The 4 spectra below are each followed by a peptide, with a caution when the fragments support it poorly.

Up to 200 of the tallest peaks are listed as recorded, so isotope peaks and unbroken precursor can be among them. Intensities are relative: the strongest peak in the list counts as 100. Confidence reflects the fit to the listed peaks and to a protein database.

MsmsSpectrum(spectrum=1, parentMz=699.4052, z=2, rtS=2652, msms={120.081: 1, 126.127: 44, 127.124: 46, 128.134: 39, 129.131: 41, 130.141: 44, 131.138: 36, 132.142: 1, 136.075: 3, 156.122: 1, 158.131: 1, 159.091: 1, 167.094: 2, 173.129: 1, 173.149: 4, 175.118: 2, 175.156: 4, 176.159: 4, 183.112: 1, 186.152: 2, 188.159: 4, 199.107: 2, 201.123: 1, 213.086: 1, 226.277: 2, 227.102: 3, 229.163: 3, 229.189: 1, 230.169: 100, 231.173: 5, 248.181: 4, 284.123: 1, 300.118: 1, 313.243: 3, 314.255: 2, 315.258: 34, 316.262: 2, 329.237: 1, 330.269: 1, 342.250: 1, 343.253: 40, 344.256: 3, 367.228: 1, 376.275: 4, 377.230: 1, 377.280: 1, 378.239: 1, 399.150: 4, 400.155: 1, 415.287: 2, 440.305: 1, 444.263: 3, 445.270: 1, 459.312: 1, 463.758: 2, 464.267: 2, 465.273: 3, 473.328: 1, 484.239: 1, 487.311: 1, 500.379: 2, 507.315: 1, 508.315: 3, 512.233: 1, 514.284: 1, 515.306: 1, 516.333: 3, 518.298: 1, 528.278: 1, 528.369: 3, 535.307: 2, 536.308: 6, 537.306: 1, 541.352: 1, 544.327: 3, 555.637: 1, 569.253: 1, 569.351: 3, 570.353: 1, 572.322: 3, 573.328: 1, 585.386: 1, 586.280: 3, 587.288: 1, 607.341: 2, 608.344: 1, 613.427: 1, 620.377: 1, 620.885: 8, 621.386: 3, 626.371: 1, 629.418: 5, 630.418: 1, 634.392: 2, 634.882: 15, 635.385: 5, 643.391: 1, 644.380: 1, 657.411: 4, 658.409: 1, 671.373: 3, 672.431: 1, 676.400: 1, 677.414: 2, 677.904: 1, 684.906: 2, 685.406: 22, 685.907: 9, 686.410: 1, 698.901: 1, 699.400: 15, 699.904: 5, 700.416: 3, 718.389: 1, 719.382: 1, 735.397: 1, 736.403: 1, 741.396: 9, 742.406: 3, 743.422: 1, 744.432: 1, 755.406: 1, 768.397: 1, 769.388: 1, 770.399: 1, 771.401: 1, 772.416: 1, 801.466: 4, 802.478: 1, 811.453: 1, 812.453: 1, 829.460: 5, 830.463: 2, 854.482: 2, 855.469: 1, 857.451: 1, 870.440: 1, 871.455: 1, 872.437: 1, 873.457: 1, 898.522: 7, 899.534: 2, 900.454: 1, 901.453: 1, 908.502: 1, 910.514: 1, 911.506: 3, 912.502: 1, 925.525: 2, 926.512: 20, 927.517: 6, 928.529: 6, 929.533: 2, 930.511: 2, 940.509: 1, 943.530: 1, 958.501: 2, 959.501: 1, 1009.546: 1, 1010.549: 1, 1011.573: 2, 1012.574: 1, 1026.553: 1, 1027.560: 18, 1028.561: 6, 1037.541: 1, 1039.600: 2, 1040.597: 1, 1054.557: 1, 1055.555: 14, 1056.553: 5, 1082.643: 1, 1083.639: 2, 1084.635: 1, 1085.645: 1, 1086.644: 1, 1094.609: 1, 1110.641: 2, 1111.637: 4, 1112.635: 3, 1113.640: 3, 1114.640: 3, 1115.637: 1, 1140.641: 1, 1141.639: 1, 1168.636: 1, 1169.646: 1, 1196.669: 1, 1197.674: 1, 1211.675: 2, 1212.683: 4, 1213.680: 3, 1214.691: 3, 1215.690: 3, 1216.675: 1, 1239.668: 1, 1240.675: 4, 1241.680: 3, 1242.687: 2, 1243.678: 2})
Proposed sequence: unidentified

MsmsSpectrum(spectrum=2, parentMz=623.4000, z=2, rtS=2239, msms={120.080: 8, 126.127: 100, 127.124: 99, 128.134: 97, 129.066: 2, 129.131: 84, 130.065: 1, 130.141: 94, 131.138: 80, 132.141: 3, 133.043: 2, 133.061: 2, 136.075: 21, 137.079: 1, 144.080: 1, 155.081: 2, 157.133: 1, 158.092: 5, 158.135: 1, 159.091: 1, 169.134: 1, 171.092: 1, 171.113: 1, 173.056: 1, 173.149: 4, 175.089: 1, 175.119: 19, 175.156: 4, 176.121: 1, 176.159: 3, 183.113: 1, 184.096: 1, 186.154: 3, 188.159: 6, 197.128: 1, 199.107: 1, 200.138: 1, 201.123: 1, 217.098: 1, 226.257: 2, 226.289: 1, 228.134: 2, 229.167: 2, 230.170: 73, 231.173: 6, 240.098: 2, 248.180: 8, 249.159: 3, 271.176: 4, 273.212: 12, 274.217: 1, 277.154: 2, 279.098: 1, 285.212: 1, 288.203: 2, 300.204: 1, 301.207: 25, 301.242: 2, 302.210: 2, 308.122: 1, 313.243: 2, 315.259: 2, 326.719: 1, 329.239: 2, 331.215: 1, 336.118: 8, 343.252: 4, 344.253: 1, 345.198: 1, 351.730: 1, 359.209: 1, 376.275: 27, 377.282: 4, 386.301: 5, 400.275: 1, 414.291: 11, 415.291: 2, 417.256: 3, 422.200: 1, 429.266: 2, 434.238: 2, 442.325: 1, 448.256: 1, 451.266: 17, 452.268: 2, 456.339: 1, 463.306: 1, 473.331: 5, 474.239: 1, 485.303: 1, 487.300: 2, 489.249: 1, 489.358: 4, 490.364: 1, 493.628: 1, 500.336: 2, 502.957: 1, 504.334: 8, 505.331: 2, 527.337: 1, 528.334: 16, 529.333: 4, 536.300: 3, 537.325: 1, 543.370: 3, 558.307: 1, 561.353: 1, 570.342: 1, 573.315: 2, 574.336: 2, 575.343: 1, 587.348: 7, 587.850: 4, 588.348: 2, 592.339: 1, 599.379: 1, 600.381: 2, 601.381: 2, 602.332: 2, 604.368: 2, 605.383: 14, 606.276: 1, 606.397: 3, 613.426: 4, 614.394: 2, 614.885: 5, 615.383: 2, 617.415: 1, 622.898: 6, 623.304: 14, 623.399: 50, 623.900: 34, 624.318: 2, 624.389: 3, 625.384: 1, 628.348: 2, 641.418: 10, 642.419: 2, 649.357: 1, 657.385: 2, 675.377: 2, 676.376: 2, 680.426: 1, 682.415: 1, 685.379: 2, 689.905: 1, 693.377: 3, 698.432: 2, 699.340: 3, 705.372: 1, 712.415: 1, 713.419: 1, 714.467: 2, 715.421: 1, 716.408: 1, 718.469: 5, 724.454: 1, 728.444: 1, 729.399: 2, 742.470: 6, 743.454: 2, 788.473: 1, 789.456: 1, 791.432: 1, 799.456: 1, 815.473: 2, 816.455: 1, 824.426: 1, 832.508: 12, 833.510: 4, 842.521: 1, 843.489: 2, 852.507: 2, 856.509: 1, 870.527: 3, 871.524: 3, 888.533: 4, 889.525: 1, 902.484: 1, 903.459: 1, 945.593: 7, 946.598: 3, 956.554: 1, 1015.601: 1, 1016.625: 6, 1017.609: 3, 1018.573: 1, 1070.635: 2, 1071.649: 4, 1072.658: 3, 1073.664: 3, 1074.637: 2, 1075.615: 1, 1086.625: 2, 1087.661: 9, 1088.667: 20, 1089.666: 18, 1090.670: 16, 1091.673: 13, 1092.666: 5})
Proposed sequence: [+229.1629]-AINLTQK[+229.1629] - fairly high
Cleavages seen: 6 of 6
From protein: eIF-2-alpha kinase GCN2 (EIF2AK4, Q9P2K8)
Taxon: Homo sapiens
Residues whose order the peaks leave open: none
Matched peaks: 376.275: y(1)+ | 504.334: y(2)+ | 605.383: y(3)+ | 718.469: y(4)+ | 832.508: y(5)+ | 945.593: y(6)+ | 301.207: b(1)+ | 414.291: b(2)+ | 528.334: b(3)+ | 641.418: b(4)+ | 742.470: b(5)+ | 870.527: b(6)+ | 724.454: b(5)-H2O+ | 852.507: b(6)-H2O+ | 273.212: a(1)+ | 386.301: a(2)+ | 500.336: a(3)+ | 613.426: a(4)+ | 714.467: a(5)+ | 614.394: prec-H2O++ | 614.885: prec-NH3++ | 623.399: prec++ | 230.170: cleaved tag | 126.127: reporter | 127.124: reporter | 128.134: reporter | 129.131: reporter | 130.141: reporter | 131.138: reporter | 132.141: reporter M+1 | 231.173: cleaved tag M+1 | 274.217: a(1)+ M+1 | 302.210: b(1)+ M+1 | 377.282: y(1)+ M+1 | 415.291: b(2)+ M+1 | 529.333: b(3)+ M+1 | 615.383: prec-NH3++ M+1 | 623.900: prec++ M+1 | 642.419: b(4)+ M+1 | 833.510: y(5)+ M+1 | 871.524: b(6)+ M+1 | 946.598: y(6)+ M+1

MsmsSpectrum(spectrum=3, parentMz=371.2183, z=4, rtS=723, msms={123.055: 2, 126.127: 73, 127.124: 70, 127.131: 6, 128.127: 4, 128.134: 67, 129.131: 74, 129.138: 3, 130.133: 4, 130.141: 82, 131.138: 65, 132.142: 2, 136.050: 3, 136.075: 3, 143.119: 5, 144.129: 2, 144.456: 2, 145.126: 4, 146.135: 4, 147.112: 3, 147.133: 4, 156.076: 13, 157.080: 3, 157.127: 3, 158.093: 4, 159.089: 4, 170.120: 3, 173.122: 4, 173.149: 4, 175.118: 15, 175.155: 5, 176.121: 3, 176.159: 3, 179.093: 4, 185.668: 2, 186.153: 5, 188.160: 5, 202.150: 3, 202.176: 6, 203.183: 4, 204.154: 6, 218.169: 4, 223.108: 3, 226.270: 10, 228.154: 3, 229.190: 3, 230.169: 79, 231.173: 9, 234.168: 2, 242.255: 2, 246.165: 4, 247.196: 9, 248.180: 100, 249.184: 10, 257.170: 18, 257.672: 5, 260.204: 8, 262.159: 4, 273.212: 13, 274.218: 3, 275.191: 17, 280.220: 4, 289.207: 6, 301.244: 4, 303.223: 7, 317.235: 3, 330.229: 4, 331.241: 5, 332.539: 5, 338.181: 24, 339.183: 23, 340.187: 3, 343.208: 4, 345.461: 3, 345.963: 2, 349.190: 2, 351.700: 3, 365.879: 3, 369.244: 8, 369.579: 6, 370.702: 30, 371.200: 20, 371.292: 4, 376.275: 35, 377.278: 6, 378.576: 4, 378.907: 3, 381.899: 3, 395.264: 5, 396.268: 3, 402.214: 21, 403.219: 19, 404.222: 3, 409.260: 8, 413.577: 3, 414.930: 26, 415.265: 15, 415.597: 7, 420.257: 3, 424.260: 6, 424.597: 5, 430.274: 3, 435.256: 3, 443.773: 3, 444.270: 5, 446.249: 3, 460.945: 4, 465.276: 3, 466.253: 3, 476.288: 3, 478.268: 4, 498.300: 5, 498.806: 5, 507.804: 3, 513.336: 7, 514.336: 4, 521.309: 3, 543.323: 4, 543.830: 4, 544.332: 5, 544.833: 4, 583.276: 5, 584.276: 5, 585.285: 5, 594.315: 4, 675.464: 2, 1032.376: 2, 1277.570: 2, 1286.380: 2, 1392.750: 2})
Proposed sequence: not identified

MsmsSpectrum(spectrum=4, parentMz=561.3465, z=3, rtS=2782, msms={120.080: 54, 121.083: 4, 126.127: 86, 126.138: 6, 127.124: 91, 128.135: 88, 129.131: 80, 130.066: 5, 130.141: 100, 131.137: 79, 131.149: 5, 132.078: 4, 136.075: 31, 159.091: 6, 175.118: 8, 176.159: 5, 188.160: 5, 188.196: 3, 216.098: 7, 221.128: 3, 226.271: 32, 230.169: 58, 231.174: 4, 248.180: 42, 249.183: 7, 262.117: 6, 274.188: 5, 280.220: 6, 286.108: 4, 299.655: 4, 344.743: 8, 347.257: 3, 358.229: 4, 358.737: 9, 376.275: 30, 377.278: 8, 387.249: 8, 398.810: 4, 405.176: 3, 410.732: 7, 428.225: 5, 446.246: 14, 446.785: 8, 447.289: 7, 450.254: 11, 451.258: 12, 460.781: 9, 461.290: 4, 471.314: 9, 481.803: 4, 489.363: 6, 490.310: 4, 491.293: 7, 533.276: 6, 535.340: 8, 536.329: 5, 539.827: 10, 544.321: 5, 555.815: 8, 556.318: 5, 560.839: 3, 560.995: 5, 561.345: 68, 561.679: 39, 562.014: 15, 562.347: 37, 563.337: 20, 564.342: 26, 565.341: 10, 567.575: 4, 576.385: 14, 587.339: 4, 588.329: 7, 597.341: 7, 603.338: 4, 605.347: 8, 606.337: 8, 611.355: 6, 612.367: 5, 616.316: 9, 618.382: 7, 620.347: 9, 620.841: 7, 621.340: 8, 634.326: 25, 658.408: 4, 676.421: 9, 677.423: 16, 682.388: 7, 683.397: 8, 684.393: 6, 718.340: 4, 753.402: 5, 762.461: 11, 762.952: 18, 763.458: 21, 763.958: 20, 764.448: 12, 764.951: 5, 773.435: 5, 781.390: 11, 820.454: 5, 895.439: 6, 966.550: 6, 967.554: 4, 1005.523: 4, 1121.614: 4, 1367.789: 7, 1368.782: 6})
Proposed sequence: [+229.1629]-K[+229.1629]EGFWSLK[+229.1629] - fairly high
Cleavages seen: 6 of 7
From protein: Helicase SRCAP (SRCAP, Q6ZRS2)
Taxon: Homo sapiens
Residues whose order the peaks leave open: K1-E2
Matched peaks: 376.275: y(1)+ | 489.363: y(2)+ | 576.385: y(3)+ | 762.461: y(4)+ | 966.550: y(6)+ | 358.737: b(2)++ | 387.249: b(3)++ | 460.781: b(4)++ | 597.341: b(6)++ | 588.329: b(6)-H2O++ | 561.345: prec+++ | 120.080: immonium F | 159.091: immonium W | 230.169: cleaved tag | 126.127: reporter | 127.124: reporter | 128.135: reporter | 129.131: reporter | 130.141: reporter | 131.137: reporter | 131.149: reporter | 121.083: immonium F M+1 | 231.174: cleaved tag M+1 | 377.278: y(1)+ M+1 | 561.679: prec+++ M+1 | 562.014: prec+++ M+2 | 967.554: y(6)+ M+1

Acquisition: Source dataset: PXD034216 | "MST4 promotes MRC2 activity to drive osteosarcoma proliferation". This sample is of Homo sapiens origin. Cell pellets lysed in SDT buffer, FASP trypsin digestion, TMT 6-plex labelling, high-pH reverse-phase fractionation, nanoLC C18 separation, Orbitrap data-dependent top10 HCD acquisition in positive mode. Experimental condition: strain: SaOS-2; material: osteosarcoma cells; tmt mix: MST4 overexpression and empty vector control, three replicates each. Proteolysis: trypsin. Measured on Orbitrap Fusion (HCD).